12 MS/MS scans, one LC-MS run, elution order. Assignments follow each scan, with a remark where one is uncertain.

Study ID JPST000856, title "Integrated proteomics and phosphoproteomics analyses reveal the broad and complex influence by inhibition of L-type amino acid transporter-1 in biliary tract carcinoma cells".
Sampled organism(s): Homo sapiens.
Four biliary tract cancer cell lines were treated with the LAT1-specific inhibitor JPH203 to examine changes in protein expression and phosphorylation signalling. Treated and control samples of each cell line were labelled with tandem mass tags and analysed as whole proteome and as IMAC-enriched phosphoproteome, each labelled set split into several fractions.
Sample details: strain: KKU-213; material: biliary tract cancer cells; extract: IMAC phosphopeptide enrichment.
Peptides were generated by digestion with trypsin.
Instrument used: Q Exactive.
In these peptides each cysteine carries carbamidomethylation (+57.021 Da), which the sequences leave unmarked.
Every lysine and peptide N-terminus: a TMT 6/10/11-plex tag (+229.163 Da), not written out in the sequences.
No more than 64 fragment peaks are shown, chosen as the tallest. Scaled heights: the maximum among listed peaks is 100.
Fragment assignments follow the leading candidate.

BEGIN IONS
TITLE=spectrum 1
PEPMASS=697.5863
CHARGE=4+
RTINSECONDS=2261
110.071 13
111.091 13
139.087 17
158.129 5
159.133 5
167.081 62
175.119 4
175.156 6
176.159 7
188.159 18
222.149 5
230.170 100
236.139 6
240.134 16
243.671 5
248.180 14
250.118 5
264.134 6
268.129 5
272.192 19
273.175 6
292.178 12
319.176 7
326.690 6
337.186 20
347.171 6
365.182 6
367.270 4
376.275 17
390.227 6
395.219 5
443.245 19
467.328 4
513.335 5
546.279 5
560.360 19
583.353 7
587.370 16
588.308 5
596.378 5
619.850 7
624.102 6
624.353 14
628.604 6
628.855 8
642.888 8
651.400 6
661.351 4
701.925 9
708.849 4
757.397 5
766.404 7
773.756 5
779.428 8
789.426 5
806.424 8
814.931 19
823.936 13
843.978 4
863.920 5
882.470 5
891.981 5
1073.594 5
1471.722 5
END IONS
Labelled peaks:
* 376.275 = y(1) +K
* 367.270 = y(2) 2+ +K
* 467.328 = y(4) 2+ +VT
* 222.149 = b(2) 2+ +GR
* 587.370 = y(8)-H3PO4 2+
* 651.400 = y(9)-H3PO4 2+
* 701.925 = y(10)-H3PO4 2+
* 806.424 = y(11)-NH3 2+
* 583.353 = b(4)-H3PO4
* 292.178 = b(4)-H3PO4 2+
* 110.071 = imm. H
* 230.170 = whole tag
Likeliest peptide: GRAS[Phospho]S[Phospho]HSSQTQGGGS[Phospho]VTKK
Assignment confidence: long shot, 25%
Not ruled out: GRAS[Phospho]SHS[Phospho]SQTQGGGS[Phospho]VTKK - long shot, 20%; GRAS[Phospho]SHSS[Phospho]QTQGGGS[Phospho]VTKK - long shot, 10%
Same sequence; the site is what is uncertain.

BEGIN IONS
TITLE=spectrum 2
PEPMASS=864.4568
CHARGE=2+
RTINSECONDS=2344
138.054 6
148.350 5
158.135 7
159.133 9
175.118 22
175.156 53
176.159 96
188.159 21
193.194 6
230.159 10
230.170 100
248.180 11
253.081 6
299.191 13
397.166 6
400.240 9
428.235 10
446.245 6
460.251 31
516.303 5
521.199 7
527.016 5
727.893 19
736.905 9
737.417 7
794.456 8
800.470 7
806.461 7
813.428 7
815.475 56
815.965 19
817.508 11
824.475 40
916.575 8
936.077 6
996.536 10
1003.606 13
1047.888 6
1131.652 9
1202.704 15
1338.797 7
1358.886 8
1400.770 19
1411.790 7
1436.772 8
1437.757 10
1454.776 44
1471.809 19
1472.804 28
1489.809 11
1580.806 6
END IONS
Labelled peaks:
* 175.118 = y(1) +R
* 460.251 = y(4) +PST
* 817.508 = y(5) +K
* 916.575 = y(6) +V
* 1003.606 = y(7) +S
* 1202.704 = y(9) +AQ
* 397.166 = b(1) +S[Phospho]
* 428.235 = b(2)-H3PO4
* 813.428 = b(6)-H3PO4
* 815.475 = parent-H3PO4 2+
* 230.170 = whole tag
Likeliest peptide: S[Phospho]EAQSVKPSTR
Assignment confidence: near certain, 99%
Precursor mass error: -1.7 ppm; Share of listed intensity explained: 32%; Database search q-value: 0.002; Source protein: Oxysterol-binding protein-related protein 8 (OSBPL8, Q9BZF1); Location: 810-820; Termini: one end was not made by the enzyme; Order not fixed by the main ion series: A3-Q4, P8-T10

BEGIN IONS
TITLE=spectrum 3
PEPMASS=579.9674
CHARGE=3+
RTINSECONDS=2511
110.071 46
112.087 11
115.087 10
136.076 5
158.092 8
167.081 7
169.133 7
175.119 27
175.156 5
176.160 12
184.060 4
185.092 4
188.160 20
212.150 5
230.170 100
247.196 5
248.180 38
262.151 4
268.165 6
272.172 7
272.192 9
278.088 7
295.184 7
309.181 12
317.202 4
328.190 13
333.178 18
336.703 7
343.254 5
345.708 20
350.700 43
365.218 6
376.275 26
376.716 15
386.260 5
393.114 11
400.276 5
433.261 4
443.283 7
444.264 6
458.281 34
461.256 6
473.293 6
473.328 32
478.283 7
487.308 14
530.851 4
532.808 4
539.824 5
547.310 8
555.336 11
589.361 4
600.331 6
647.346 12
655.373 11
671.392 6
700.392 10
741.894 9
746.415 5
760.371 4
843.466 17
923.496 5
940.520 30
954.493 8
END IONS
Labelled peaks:
* 175.119 = y(1) +R
* 262.151 = y(2) +S
* 647.346 = y(6)
* 746.415 = y(7) +V
* 843.466 = y(8) +P
* 940.520 = y(9) +P
* 317.202 = b(1) +S
* 461.256 = b(3) +GS
* 309.181 = b(4) 2+ +R
* 158.092 = y(1)-NH3
* 923.496 = y(9)-NH3
* 600.331 = b(4)-NH3
* 700.392 = b(5)-H3PO4
* 350.700 = b(5)-H3PO4 2+
* 532.808 = b(9)-H3PO4 2+
* 433.261 = a(3)
* 547.310 = parent-H3PO4 3+
* 268.165 = internal-PVA
* 365.218 = internal-PPVA
* 112.087 = imm. R-NH3
* 230.170 = whole tag
Likeliest peptide: SGSRT[Phospho]PPVALNSSR
Assignment confidence: near certain, 99%
Precursor mass error: +1.7 ppm; Share of listed intensity explained: 40%; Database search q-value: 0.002; Source protein: Serine/arginine repetitive matrix protein 2 (SRRM2, Q9UQ35); Location: 2100-2113; Termini: one end was not made by the enzyme; Order not fixed by the main ion series: G2-S3, A9-S12

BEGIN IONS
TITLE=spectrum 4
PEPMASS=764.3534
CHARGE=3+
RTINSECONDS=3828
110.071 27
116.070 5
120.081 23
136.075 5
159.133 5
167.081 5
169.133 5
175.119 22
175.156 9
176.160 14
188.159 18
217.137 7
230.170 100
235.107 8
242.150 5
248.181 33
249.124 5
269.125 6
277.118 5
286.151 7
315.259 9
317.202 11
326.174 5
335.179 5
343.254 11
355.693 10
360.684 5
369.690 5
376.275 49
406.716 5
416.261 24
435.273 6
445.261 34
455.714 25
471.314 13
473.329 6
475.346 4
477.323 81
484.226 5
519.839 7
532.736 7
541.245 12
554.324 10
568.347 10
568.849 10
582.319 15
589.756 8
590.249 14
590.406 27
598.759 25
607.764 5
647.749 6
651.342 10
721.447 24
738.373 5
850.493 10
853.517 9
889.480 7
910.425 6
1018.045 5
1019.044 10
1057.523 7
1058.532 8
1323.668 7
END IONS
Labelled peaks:
* 376.275 = y(1) +K
* 477.323 = y(2) +T
* 590.406 = y(3) +I
* 721.447 = y(4) +M
* 850.493 = y(5) +E
* 317.202 = b(1) +S
* 445.261 = b(2) +Q
* 582.319 = b(3) +H
* 335.179 = b(4) 2+ +S
* 647.749 = b(10) 2+
* 651.342 = b(4)-H2O
* 326.174 = b(4)-H2O 2+
* 738.373 = b(5)-H3PO4
* 369.690 = b(5)-H3PO4 2+
* 910.425 = b(7)-H3PO4
* 455.714 = b(7)-H3PO4 2+
* 484.226 = b(8)-H3PO4 2+
* 541.245 = b(9)-H3PO4 2+
* 598.759 = b(10)-H3PO4 2+
* 554.324 = a(3)
* 249.124 = internal-FE-CO
* 277.118 = internal-FE
* 110.071 = imm. H
* 120.081 = imm. F
* 230.170 = whole tag
Likeliest peptide: SQHSS[Phospho]GN[Deamidated]GNDFEMITK
Assignment confidence: very likely, 90%
Precursor mass error: +1.8 ppm; Share of listed intensity explained: 60%; Source protein: Translocation protein SEC62 (SEC62, Q99442); Location: 353-368; Order not fixed by the main ion series: S5-D10

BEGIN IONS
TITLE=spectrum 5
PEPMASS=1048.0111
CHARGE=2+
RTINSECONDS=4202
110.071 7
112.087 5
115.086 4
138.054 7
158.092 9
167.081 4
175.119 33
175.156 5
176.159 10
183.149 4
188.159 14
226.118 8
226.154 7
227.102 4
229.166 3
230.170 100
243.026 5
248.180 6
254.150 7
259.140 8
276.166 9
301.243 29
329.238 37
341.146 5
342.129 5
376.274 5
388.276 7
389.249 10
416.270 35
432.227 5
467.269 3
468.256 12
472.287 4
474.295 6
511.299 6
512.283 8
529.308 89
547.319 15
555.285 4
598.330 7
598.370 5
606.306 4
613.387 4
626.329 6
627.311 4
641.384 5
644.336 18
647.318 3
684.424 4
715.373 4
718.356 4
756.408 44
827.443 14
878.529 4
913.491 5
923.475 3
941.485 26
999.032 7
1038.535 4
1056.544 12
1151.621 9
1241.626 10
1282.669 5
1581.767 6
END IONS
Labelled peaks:
* 175.119 = y(1) +R
* 276.166 = y(2) +T
* 389.249 = y(3) +L
* 329.238 = b(1) +V
* 416.270 = b(2) +S
* 641.384 = b(4) +PQ
* 756.408 = b(5) +D
* 827.443 = b(6) +A
* 941.485 = b(7) +N
* 1038.535 = b(8) +P
* 1151.621 = b(9) +L
* 1282.669 = b(10) +M
* 158.092 = y(1)-NH3
* 259.140 = y(2)-NH3
* 472.287 = y(4)-H3PO4
* 529.308 = y(5)-H3PO4
* 644.336 = y(6)-H3PO4
* 715.373 = y(7)-H3PO4
* 1056.544 = y(10)-H3PO4
* 1241.626 = y(12)-H3PO4
* 1581.767 = y(15)-H3PO4
* 923.475 = b(7)-H2O
* 301.243 = a(1)
* 388.276 = a(2)
* 613.387 = a(4)
* 913.491 = a(7)
* 226.118 = internal-PQ
* 341.146 = internal-PQD
* 112.087 = imm. R-NH3
* 230.170 = whole tag
Likeliest peptide: VSPQDANPLMAN[Deamidated]GT[Phospho]LTR
Assignment confidence: very likely, 90%
Precursor mass error: +2.7 ppm; Share of listed intensity explained: 73%; Source protein: Catenin delta-1 (CTNND1, O60716); Location: 46-62; Order not fixed by the main ion series: P3-Q4, A11-T14

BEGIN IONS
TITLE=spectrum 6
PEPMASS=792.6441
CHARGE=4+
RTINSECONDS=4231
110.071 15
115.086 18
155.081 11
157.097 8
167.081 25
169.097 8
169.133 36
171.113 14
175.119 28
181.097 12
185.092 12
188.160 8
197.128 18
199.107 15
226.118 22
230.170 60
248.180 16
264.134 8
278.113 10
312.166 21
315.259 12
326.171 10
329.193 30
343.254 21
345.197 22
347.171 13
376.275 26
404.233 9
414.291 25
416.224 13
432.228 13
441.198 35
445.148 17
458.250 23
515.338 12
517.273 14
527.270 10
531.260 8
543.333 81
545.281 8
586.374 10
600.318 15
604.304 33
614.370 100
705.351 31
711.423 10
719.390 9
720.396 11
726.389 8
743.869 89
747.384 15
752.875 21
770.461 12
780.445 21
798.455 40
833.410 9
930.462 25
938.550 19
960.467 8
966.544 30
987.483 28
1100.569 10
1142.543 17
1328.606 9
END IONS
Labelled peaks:
* 175.119 = y(1) +R
* 329.193 = y(3) +PG
* 416.224 = y(4) +S
* 517.273 = y(5) +T
* 604.304 = y(6) +S
* 705.351 = y(7) +T
* 833.410 = y(8) +Q
* 930.462 = y(9) +P
* 987.483 = y(10) +G
* 1100.569 = y(11) +L
* 343.254 = b(1) +L
* 414.291 = b(2) +A
* 543.333 = b(3) +E
* 614.370 = b(4) +A
* 711.423 = b(5) +P
* 798.455 = b(6) +S
* 966.544 = b(8) +PA
* 312.166 = y(3)-NH3
* 780.445 = b(6)-H2O
* 315.259 = a(1)
* 515.338 = a(3)
* 586.374 = a(4)
* 770.461 = a(6)
* 938.550 = a(8)
* 155.081 = internal-GP
* 157.097 = internal-PS-CO
* 167.081 = internal-PS-H2O
* 169.097 = internal-AP
* 169.133 = internal-PV-CO
* 171.113 = internal-LG
* 181.097 = internal-PT-H2O
* 185.092 = internal-PS
* 197.128 = internal-PV
* 199.107 = internal-PT
* 226.118 = internal-PQ
* 326.171 = internal-PVE
* 441.198 = internal-PVED
* 230.170 = whole tag
Likeliest peptide: LAEAPSPAPT[Phospho]PSPTPVEDLGPQTSTSPGR picked at isotope +1
Assignment confidence: toss-up, 40%
Not ruled out: LAEAPSPAPTPS[Phospho]PTPVEDLGPQTSTSPGR picked at isotope +1 - long shot, 35%; LAEAPSPAPTPSPT[Phospho]PVEDLGPQTSTSPGR picked at isotope +1 - long shot, 25%
Same sequence; the site is what is uncertain.
Source protein: Protein scribble homolog (SCRIB, Q14160); Location: 1536-1564

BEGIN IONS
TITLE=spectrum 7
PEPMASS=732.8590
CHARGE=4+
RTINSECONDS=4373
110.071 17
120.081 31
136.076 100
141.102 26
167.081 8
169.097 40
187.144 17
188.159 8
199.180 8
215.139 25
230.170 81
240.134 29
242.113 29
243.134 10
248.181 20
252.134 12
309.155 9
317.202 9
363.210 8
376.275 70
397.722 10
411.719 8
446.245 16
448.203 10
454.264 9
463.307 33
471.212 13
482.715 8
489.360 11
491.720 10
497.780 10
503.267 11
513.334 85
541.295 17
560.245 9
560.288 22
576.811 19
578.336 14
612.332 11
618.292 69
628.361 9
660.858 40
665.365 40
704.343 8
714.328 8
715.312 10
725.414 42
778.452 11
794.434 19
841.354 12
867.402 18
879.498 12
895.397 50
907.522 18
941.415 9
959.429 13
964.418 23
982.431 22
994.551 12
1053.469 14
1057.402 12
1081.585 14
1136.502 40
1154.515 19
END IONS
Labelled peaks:
* 376.275 = y(1) +K
* 513.334 = y(2) +H
* 628.361 = y(3) +D
* 725.414 = y(4) +P
* 363.210 = y(4) 2+
* 317.202 = b(1) +S
* 446.245 = b(2) +E
* 503.267 = b(3) +G
* 618.292 = b(4) +D
* 895.397 = b(6) +NY
* 982.431 = b(7) +S
* 1053.469 = b(8) +A
* 1154.515 = b(9) +T
* 794.434 = y(5)-H3PO4
* 397.722 = y(5)-H3PO4 2+
* 907.522 = y(6)-H3PO4
* 454.264 = y(6)-H3PO4 2+
* 994.551 = y(7)-H3PO4
* 497.780 = y(7)-H3PO4 2+
* 1081.585 = y(8)-H3PO4
* 541.295 = y(8)-H3PO4 2+
* 576.811 = y(9)-H3PO4 2+
* 612.332 = y(10)-H3PO4 2+
* 660.858 = y(11)-H3PO4 2+
* 714.328 = b(5)-H2O
* 715.312 = b(5)-NH3
* 964.418 = b(7)-H2O
* 1136.502 = b(9)-H2O
* 867.402 = a(6)
* 141.102 = internal-PA-CO
* 169.097 = internal-PA
* 187.144 = internal-TL-CO
* 215.139 = internal-TL
* 240.134 = internal-PAA
* 243.134 = internal-LE
* 110.071 = imm. H
* 136.076 = imm. Y
* 230.170 = whole tag
Likeliest peptide: SEGDNYSATLLEPAASSLS[Phospho]PDHK picked at isotope +1
Assignment confidence: near certain, 99%
Share of listed intensity explained: 73%; Source protein: PALM2-AKAP2 fusion protein (PALM2AKAP2, Q9Y2D5); Location: 208-230; Order not fixed by the main ion series: N5-Y6, L10-S19

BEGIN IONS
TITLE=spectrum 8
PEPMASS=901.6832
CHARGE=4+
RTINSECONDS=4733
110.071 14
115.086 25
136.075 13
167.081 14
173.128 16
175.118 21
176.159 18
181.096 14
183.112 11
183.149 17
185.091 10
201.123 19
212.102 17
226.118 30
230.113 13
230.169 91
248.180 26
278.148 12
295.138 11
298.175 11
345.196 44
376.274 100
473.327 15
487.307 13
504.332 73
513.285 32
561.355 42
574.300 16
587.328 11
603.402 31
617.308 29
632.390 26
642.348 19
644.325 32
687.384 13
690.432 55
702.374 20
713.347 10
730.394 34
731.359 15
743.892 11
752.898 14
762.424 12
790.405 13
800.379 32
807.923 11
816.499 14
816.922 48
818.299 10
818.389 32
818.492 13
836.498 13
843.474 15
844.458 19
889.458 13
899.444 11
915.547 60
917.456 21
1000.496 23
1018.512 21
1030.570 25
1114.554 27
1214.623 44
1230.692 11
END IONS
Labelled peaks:
* 376.274 = y(1) +K
* 504.332 = y(2) +Q
* 603.402 = y(3) +V
* 690.432 = y(4) +S
* 818.492 = y(5) +Q
* 915.547 = y(6) +P
* 1030.570 = y(7) +D
* 1230.692 = y(9) +TV
* 345.196 = b(1) +D
* 513.285 = b(3) +PA
* 644.325 = b(4) +M
* 731.359 = b(5) +S
* 818.389 = b(6) +S
* 917.456 = b(7) +V
* 1018.512 = b(8) +T
* 487.307 = y(2)-NH3
* 713.347 = b(5)-H2O
* 800.379 = b(6)-H2O
* 899.444 = b(7)-H2O
* 1000.496 = b(8)-H2O
* 1214.623 = b(10)-H3PO4
* 889.458 = a(7)
* 173.128 = internal-VT-CO
* 183.112 = internal-VT-H2O
* 201.123 = internal-VT
* 212.102 = internal-QT-H2O
* 226.118 = internal-PQ
* 230.113 = internal-QT
* 230.169 = whole tag
Likeliest peptide: DPAMSSVTLT[Phospho]PPT[Phospho]SP[Oxidation]EEVQTVDPQSVQK picked at isotope +1
Assignment confidence: long shot, 35%
Not ruled out: DPAMSSVTLT[Phospho]PP[Oxidation]T[Phospho]SPEEVQTVDPQSVQK picked at isotope +1 - long shot, 30%; DPAMSSVTLT[Phospho]P[Oxidation]PT[Phospho]SPEEVQTVDPQSVQK picked at isotope +1 - long shot, 30%
Same sequence; the site is what is uncertain.
Source protein: Mediator of RNA polymerase II transcription subunit 13 (MED13, Q9UHV7); Location: 317-344

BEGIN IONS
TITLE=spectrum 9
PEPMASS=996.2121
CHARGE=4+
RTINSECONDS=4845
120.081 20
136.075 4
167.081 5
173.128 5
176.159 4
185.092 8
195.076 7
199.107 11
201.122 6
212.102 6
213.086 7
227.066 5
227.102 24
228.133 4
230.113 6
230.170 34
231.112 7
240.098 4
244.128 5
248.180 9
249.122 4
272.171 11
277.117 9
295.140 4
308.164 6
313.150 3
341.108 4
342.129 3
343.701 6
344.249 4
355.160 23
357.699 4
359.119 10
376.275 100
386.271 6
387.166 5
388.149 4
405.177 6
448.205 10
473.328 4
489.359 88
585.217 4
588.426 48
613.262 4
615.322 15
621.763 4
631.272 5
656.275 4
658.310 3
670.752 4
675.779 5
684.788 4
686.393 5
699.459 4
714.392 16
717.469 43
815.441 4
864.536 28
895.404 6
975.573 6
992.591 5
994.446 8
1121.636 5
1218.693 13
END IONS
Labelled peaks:
* 376.275 = y(1) +K
* 489.359 = y(2) +I
* 588.426 = y(3) +V
* 717.469 = y(4) +E
* 864.536 = y(5) +F
* 992.591 = y(6) +Q
* 1121.636 = y(7) +E
* 1218.693 = y(8) +P
* 386.271 = b(1) +R
* 699.459 = y(4)-H2O
* 975.573 = y(6)-NH3
* 615.322 = b(3)-H3PO4
* 308.164 = b(3)-H3PO4 2+
* 714.392 = b(4)-H3PO4
* 357.699 = b(4)-H3PO4 2+
* 895.404 = b(5)-H3PO4
* 448.205 = b(5)-H3PO4 2+
* 173.128 = internal-TV-CO
* 185.092 = internal-DP-CO
* 199.107 = internal-PE-CO
* 201.122 = internal-TV
* 212.102 = internal-TQ-H2O
* 213.086 = internal-DP
* 227.102 = internal-PE
* 228.133 = internal-VQ
* 230.113 = internal-TQ
* 249.122 = internal-FE-CO
* 277.117 = internal-FE
* 342.129 = internal-DPE
* 355.160 = internal-PEQ
* 359.119 = internal-QDD
* 387.166 = internal-EQF-H2O
* 405.177 = internal-EQF
* 631.272 = internal-PEQFE
* 120.081 = imm. F
* 230.170 = whole tag
Likeliest peptide: RCS[Phospho]VT[Phospho]SM[Oxidation]ESTVSSGTQTTVQDDPEQFEVIK picked at isotope +1
Assignment confidence: long shot, 25%
Not ruled out: RCS[Phospho]VTSM[Oxidation]ESTVS[Phospho]SGTQTTVQDDPEQFEVIK picked at isotope +1 - long shot, 10%; RCS[Phospho]VTSM[Oxidation]ESTVSS[Phospho]GTQTTVQDDPEQFEVIK picked at isotope +1 - long shot, 10%; RCS[Phospho]VTSM[Oxidation]ES[Phospho]TVSSGTQTTVQDDPEQFEVIK picked at isotope +1 - long shot, 10%
Same sequence; the site is what is uncertain.

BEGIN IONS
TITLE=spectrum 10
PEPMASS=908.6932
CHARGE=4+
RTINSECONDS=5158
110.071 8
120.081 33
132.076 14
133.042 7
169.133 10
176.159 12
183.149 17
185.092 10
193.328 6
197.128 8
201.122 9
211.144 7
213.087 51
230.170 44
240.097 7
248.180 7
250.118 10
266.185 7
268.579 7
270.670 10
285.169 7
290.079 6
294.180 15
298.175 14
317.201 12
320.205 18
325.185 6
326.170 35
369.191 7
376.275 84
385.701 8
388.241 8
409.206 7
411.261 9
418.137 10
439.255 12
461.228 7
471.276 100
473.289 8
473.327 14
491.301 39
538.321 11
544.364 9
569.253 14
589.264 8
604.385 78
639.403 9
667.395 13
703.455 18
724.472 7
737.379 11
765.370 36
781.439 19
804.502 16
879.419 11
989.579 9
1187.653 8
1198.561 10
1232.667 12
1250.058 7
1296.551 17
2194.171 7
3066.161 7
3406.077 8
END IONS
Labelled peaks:
* 376.275 = y(1) +K
* 491.301 = y(2) +D
* 604.385 = y(3) +L
* 703.455 = y(4) +V
* 804.502 = y(5) +T
* 989.579 = y(7) +GQ
* 1232.667 = y(9) +NE
* 317.201 = b(1) +S
* 388.241 = b(2) +A
* 569.253 = b(3) +T[Phospho]
* 765.370 = b(5) +PV
* 879.419 = b(6) +N
* 1296.551 = b(9) +CEQ
* 473.289 = y(2)-H2O
* 294.180 = y(3)-NH3 2+
* 471.276 = b(3)-H3PO4
* 667.395 = b(5)-H3PO4
* 781.439 = b(6)-H3PO4
* 1198.561 = b(9)-H3PO4
* 737.379 = a(5)
* 169.133 = internal-PV-CO
* 183.149 = internal-PI-CO
* 185.092 = internal-PD-CO
* 197.128 = internal-PV
* 201.122 = internal-TV
* 211.144 = internal-PI
* 213.087 = internal-PD
* 290.079 = internal-CE
* 325.185 = internal-PIN
* 326.170 = internal-PDI
* 418.137 = internal-CEQ
* 439.255 = internal-PDIL
* 538.321 = internal-PDILV
* 133.042 = imm. C(cam)
* 230.170 = whole tag
Likeliest peptide: SAT[Phospho]PVNCEQPDILVSST[Phospho]PINEGQTVLDK picked at isotope +1
Assignment confidence: toss-up, 50%
Not ruled out: SAT[Phospho]PVNCEQPDILVS[Phospho]STPINEGQTVLDK picked at isotope +1 - long shot, 20%; SAT[Phospho]PVNCEQPDILVSS[Phospho]TPINEGQTVLDK picked at isotope +1 - long shot, 20%
Same sequence; the site is what is uncertain.
Source protein: TATA element modulatory factor (TMF1, P82094); Location: 399-426

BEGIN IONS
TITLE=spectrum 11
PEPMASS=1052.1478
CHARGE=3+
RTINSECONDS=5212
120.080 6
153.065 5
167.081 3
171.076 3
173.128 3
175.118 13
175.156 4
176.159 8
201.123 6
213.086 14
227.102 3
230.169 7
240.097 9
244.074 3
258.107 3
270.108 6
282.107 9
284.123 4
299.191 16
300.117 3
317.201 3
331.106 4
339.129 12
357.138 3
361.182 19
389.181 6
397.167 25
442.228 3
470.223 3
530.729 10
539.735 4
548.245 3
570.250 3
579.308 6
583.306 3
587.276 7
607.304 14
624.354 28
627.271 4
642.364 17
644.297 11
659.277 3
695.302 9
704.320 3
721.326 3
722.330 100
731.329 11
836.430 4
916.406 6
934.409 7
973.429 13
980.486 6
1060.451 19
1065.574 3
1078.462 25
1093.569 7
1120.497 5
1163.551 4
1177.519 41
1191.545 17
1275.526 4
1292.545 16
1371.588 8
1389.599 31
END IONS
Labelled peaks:
* 175.118 = y(1) +R
* 361.182 = y(3) +GE
* 587.276 = y(5) +PE
* 644.297 = y(6) +G
* 731.329 = y(7) +S
* 916.406 = y(9) +GQ
* 973.429 = y(10) +G
* 1120.497 = y(11) +F
* 1177.519 = y(12) +G
* 1292.545 = y(13) +N[Deamidated]
* 1389.599 = y(14) +P
* 695.302 = y(14) 2+
* 397.167 = b(1) +S[Phospho]
* 607.304 = b(3) +PL
* 722.330 = b(4) +D
* 934.409 = b(6) +PD
* 1078.462 = b(8) +SG
* 1191.545 = b(9) +L
* 570.250 = y(5)-NH3
* 627.271 = y(6)-NH3
* 1275.526 = y(13)-NH3
* 1371.588 = y(14)-H2O
* 624.354 = b(4)-H3PO4
* 704.320 = b(4)-H2O
* 836.430 = b(6)-H3PO4
* 980.486 = b(8)-H3PO4
* 1060.451 = b(8)-H2O
* 1093.569 = b(9)-H3PO4
* 579.308 = a(3)
* 1163.551 = a(9)
* 173.128 = internal-LS-CO
* 201.123 = internal-LS
* 213.086 = internal-DP
* 227.102 = internal-PE
* 270.108 = internal-PN[Deamidated]G
* 282.107 = internal-PDS-H2O
* 284.123 = internal-GPE
* 300.117 = internal-PDS
* 357.138 = internal-PDSG
* 470.223 = internal-PDSGL
* 583.306 = internal-PDSGLL
* 120.080 = imm. F
* 230.169 = whole tag
Likeliest peptide: S[Phospho]PLDPDSGLLSCTLPN[Deamidated]GFGGQSGPEGER
Assignment confidence: very likely, 90%
Precursor mass error: +1.6 ppm; Share of listed intensity explained: 81%; Source protein: Sentrin-specific protease 3 (SENP3, Q9H4L4); Location: 232-259; Order not fixed by the main ion series: P2-L3, P5-D6, S7-G8, L10-L14, G20-Q21, P24-E25, G26-E27

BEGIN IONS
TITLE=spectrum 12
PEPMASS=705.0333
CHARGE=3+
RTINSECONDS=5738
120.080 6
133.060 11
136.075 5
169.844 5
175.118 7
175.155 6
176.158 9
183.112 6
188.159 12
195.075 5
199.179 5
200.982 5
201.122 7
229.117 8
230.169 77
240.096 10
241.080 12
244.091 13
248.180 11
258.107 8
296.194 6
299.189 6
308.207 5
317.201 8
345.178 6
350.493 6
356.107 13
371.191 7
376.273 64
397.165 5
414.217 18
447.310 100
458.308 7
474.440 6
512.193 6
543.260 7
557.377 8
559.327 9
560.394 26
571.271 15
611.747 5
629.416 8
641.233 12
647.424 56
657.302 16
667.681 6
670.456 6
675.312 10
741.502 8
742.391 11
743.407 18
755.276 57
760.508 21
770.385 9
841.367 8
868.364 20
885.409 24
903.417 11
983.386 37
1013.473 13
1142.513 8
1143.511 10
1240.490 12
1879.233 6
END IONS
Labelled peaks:
* 376.273 = y(1) +K
* 447.310 = y(2) +A
* 560.394 = y(3) +L
* 647.424 = y(4) +S
* 760.508 = y(5) +L
* 397.165 = b(1) +S[Phospho]
* 512.193 = b(2) +D
* 641.233 = b(3) +E
* 755.276 = b(4) +N
* 868.364 = b(5) +L
* 983.386 = b(6) +D
* 1240.490 = b(8) +QE
* 629.416 = y(4)-H2O
* 414.217 = b(2)-H3PO4
* 543.260 = b(3)-H3PO4
* 657.302 = b(4)-H3PO4
* 770.385 = b(5)-H3PO4
* 885.409 = b(6)-H3PO4
* 1013.473 = b(7)-H3PO4
* 1142.513 = b(8)-H3PO4
* 183.112 = internal-LS-H2O
* 201.122 = internal-LS
* 229.117 = internal-LD
* 240.096 = internal-QE-H2O
* 244.091 = internal-EN
* 258.107 = internal-QE
* 371.191 = internal-QEL
* 230.169 = whole tag
* 1143.511 = b(8)-H3PO4 M+1
Likeliest peptide: S[Phospho]DENLDQELLSLAK
Assignment confidence: near certain, 99%
Precursor mass error: +1.1 ppm; Share of listed intensity explained: 70%; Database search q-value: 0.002; Source protein: RNA polymerase-associated protein RTF1 homolog (RTF1, Q92541); Location: 60-73; Termini: one end was not made by the enzyme; Order not fixed by the main ion series: Q7-E8